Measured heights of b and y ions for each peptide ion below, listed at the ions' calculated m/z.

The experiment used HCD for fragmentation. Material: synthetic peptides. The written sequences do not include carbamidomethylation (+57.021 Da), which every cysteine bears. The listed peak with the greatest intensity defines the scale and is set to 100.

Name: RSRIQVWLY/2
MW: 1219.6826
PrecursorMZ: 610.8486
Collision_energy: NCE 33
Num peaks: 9
182.081 77 y1
295.165 46 y2
321.196 17 b5++
370.730 18 b6++
400.242 7 b3
463.770 100 b7++
520.312 78 b8++
926.532 14 b7
1064.589 12 y8

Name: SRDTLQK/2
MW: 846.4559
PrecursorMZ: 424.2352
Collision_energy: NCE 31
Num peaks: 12
147.113 69 y1
230.611 2 b4++
244.140 6 b2
275.171 8 y2
287.153 4 b5++
359.167 16 b3
380.719 1 y6++
388.255 2 y3
460.215 48 b4
573.299 100 b5
604.330 5 y5
701.358 65 b6

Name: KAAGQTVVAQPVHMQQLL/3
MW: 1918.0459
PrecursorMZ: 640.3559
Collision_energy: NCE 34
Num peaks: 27
110.071 48 imm. H
132.102 100 y1
200.139 8 b2
245.186 41 y2
271.176 8 b3
279.156 6 b6++
328.198 4 b4
328.690 19 b7++
378.224 13 b8++
413.743 7 b9++
456.257 17 b5
557.304 54 b6
632.344 12 y5
632.348 12 y11++
644.362 37 b13++
656.373 98 b7
709.882 32 b14++
755.441 64 b8
769.403 10 y6
773.912 55 b15++
824.946 6 y15++
826.478 23 b9
837.941 67 b16++
894.483 13 b17++
954.537 24 b10
965.524 24 y8
1150.658 12 b12

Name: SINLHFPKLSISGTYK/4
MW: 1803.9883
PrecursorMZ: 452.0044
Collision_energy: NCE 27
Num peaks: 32
147.113 22 y1
201.123 37 b2
278.142 9 y5++
310.176 12 y2
315.166 4 b3
379.885 3 b10+++
411.224 8 y3
446.591 5 b12+++
459.922 18 y12+++
468.245 30 y4
469.266 4 b8++
497.617 10 y13+++
498.790 4 y9++
525.808 4 b9++
535.631 100 y14+++
547.316 19 y10++
555.277 60 y5
565.309 7 b5
569.324 21 b10++
573.326 21 y15+++
620.850 22 y11++
625.866 5 b11++
668.361 7 y6
689.380 19 y12++
712.378 4 b6
745.922 5 y13++
755.393 25 y7
802.943 4 y14++
868.477 10 y8
937.525 6 b8
1050.609 4 b9
1093.625 7 y10

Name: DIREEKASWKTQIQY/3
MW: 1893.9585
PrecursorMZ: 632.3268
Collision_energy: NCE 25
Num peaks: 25
182.081 48 y1
229.118 1 b2
310.140 29 y2
385.219 3 b3
386.203 7 b6++
421.722 13 b7++
423.224 5 y3
465.238 12 b8++
514.262 8 b4
551.282 8 y4
558.278 10 b9++
622.325 13 b10++
643.305 8 b5
652.330 1 y5
672.849 4 b11++
691.359 3 y11++
736.878 31 b12++
771.400 10 b6
780.425 6 y6
793.420 100 b13++
842.437 5 b7
857.450 56 b14++
966.504 4 y7
1053.536 6 y8
1124.573 2 y9

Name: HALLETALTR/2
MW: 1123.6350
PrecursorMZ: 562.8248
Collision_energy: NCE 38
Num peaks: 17
175.119 16 y1
209.103 100 b2
276.167 3 y2
322.187 15 b3
389.251 3 y3
435.271 3 b4
460.288 4 y4
475.769 1 b9++
561.336 19 y5
564.314 2 b5
665.362 1 b6
690.378 16 y6
736.399 1 b7
803.462 26 y7
849.483 1 b8
916.546 51 y8
987.583 37 y9

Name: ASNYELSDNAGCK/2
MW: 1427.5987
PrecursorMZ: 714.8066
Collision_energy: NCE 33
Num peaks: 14
147.113 15 y1
159.076 15 b2
273.119 34 b3
307.143 22 y2
364.165 37 y3
435.202 27 y4
436.183 13 b4
549.245 34 y5
565.225 5 b5
664.272 28 y6
751.304 100 y7
864.388 97 y8
993.431 76 y9
1156.494 28 y10

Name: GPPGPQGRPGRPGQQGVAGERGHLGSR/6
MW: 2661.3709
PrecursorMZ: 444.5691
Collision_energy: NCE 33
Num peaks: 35
155.081 100 b2
175.119 17 y1
216.632 3 y4++
252.134 3 b3
262.151 3 y2
285.161 4 y5++
309.156 2 b4
313.672 4 y6++
319.172 30 y3
347.185 7 y10+++
353.193 1 b11+++
391.723 13 y7++
406.208 9 b5
432.257 16 y4
441.901 2 y13+++
456.244 1 y8++
484.755 24 y9++
489.924 3 b15+++
520.273 83 y10++
529.286 6 b11++
535.945 7 y16+++
569.315 7 y5
569.807 14 y11++
598.318 33 y12++
606.323 3 b13++
626.337 15 y6
639.337 47 y19+++
662.347 9 y13++
679.688 2 b21+++
698.695 3 b22+++
726.377 3 y14++
747.390 14 b8
753.064 5 y22+++
803.414 12 y16++
804.422 3 y24+++

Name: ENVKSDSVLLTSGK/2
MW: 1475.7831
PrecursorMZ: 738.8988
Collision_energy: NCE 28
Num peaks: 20
147.113 13 y1
204.134 21 y2
244.093 54 b2
291.166 37 y3
343.161 26 b3
392.214 47 y4
505.298 24 y5
558.288 5 b5
567.822 38 y11++
617.356 22 y12++
618.382 19 y6
674.378 19 y13++
804.483 13 y8
859.416 5 b8
919.509 23 y9
972.500 6 b9
1006.542 100 y10
1085.584 6 b10
1134.636 61 y11
1233.705 7 y12

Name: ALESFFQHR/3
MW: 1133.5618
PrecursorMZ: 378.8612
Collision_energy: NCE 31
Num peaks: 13
175.119 40 y1
185.128 20 b2
294.156 18 y4++
312.178 47 y2
367.690 24 y5++
411.206 22 y6++
440.236 67 y3
475.728 4 y7++
532.270 1 y8++
587.305 100 y4
734.373 37 y5
821.405 34 y6
950.448 7 y7

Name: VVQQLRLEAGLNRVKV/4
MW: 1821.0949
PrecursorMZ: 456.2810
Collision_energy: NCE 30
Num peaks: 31
118.086 18 y1
173.128 2 y3++
199.144 50 b2
246.181 14 y2
308.200 3 y5++
327.203 5 b3
345.250 2 y3
364.742 6 y6++
393.253 13 y7++
418.926 7 y11+++
419.269 5 b7++
428.772 22 y8++
455.261 1 b4
456.621 22 y12+++
499.307 37 y13+++
501.351 3 y4
526.314 3 b14+++
541.993 100 y14+++
549.835 4 y10++
569.013 7 b15+++
575.016 62 y15+++
615.394 30 y5
627.886 15 y11++
684.428 46 y12++
728.478 8 y6
748.457 82 y13++
785.499 22 y7
812.486 29 y14++
856.536 18 y8
985.579 2 y9
1098.663 2 y10